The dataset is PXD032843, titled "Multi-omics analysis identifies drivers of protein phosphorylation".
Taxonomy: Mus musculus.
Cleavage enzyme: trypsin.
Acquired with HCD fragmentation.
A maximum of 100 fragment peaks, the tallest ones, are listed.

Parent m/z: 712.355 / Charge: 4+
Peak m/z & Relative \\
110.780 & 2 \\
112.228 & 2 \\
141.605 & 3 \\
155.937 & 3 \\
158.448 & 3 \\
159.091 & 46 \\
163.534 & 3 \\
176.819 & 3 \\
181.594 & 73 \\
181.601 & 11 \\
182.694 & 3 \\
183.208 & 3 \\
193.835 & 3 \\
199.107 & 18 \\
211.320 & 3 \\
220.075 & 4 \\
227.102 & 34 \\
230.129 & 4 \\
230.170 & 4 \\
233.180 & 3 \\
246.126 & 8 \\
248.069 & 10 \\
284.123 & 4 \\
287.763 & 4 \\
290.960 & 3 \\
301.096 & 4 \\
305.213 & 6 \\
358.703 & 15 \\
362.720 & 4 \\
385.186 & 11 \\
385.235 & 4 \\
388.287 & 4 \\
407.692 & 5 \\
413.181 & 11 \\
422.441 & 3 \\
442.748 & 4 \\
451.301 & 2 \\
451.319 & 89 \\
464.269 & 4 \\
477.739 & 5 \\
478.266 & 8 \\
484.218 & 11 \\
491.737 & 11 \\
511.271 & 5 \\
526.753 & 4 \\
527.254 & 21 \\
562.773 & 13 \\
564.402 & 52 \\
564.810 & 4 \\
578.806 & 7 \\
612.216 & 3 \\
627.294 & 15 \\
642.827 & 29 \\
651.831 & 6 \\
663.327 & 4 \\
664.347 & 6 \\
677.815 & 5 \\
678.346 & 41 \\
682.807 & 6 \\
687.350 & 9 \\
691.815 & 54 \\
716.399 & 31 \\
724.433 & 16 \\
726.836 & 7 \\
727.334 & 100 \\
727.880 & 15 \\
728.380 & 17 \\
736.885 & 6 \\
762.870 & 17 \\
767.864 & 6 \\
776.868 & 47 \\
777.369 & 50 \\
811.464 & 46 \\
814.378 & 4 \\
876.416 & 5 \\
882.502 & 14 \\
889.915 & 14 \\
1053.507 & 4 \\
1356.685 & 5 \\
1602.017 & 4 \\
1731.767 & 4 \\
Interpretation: [TMTpro]-DRAS[Phospho]PAAAEEAVPEWASC[Carbamidomethyl]LK[TMTpro] (confidence 99%)
Modified residues: a TMTpro tag on the N-terminus, phosphorylation on S4, carbamidomethylation on C18 and a TMTpro tag on K20; Chemical formula: C108[13C]14H195N28[15N]4O41PS; Theoretical neutral mass: 2845.3967 Da; Matched intensity: 76%; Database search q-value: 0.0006; Source protein: Synaptopodin (Synpo, Q8CC35); Organism: Mus musculus; Observed mass: 2845.391 Da
Peak identities: 727.33 [b11^2], 451.32 [y1], 691.82 [b10^2], 564.40 [y2], 777.37 [b12^2 M+1], 776.87 [b12^2], 811.46 [y4], 159.09 [imm. W], 678.35 [b11-H3PO4^2], 227.10 [internal PE], 716.40 [b4-H3PO4], 642.83 [b10-H3PO4^2], 527.25 [b7^2], 199.11 [internal PE-CO], 728.38 [b12-H3PO4^2 M+1], 724.43 [y3], 627.29 [b9^2], 727.88 [b12-H3PO4^2], 358.70 [b4-H3PO4^2], 882.50 [y5], 889.92 [b14^2], 562.77 [b8^2], 491.74 [b6^2], 484.22 [internal PEWA], 413.18 [internal PEW], 248.07 [internal SC[Carbamidomethyl]], 478.27 [b7-H3PO4^2], 682.81 [b10-H2O^2], 767.86 [b12-H2O^2], 305.21 [intact tag], 407.69 [b4^2], 814.38 [b4], 442.75 [b6-H3PO4^2], 1053.51 [b7], 220.08 [internal SC[Carbamidomethyl]-CO], 362.72 [y3^2]